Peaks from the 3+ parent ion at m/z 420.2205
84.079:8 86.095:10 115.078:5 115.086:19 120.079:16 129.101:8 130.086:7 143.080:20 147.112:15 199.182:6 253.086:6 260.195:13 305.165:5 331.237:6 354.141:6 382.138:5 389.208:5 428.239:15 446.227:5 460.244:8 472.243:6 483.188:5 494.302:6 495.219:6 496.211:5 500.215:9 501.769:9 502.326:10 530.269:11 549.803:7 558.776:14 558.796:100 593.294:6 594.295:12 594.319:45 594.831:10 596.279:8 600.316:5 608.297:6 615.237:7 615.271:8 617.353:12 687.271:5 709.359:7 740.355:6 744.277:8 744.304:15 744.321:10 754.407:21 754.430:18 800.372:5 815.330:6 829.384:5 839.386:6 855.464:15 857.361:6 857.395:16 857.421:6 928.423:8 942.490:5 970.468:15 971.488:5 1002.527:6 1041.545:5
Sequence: AAGGFTHDELLK
Probability correct: 99%
Formula: C56H87N15O18
Precursor mass error: +3.4 ppm
Matched intensity: 51%
Backbone bonds with an ion: 10 of 11
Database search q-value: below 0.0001
Protein: Ribosomal RNA processing protein 1 homolog A (RRP1, P56182)
Position in protein: 43-54
Protein's organism: Homo sapiens
Order not shown by the fragments: E9-L10
Marked peaks: 558.796 [y10 2+], 754.407 [y6], 143.080 [b2], 115.086 [a2], 120.079 [imm F], 147.112 [y1], 855.464 [y7], 428.239 [y7 2+], 260.195 [y2], 594.295 [y11 2+], 617.353 [y5], 530.269 [y9 2+], 86.095 [imm L/I], 502.326 [y4], 501.769 [y8 2+], 129.101 [y1-H2O], 130.086 [y1-NH3], 354.141 [internal-THD], 495.219 [internal-HDEL], 1002.527 [y8], 382.138 [internal-HDE], 600.316 [y5-NH3], 483.188 [internal-THDE], 1041.545 [y9-H2O]

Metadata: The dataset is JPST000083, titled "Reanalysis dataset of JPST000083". The sample was sourced from Homo sapiens. Conditions of this sample: strain: 414C2 induced pluripotent stem cell line; material: cells. The peptides result from digestion with trypsin. Measurements were performed with TripleTOF 5600 as the instrument.